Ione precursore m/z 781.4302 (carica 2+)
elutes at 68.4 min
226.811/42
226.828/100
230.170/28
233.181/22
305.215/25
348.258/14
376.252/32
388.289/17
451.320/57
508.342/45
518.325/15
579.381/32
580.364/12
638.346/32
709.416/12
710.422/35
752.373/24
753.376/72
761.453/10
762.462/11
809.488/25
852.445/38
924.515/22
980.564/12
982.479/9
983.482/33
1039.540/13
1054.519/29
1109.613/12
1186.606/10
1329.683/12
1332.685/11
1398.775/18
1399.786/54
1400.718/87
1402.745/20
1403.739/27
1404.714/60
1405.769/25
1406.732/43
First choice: [TMTpro]-AFDDVMAGK[TMTpro]
Reliability: 99%
Alternatives: none
PTMs: a TMTpro tag on the N-terminus and a TMTpro tag on K9 | Mass error: -0.6 ppm | Intensity explained: 43% | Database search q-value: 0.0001 | Observed mass: 1560.846 Da
Annotated peaks: tag ion 305.215, a1 348.258, b1 376.252, y1 451.320, y2 508.342, y3 579.381, b3 638.346, y4 710.422, b4 753.376, y5 809.488, b5 852.445, y6 924.515, b6 983.482, y7 1039.540, b7 1054.519, y8 1186.606

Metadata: Protease for the digest: trypsin. Instrument = Orbitrap Fusion Lumos.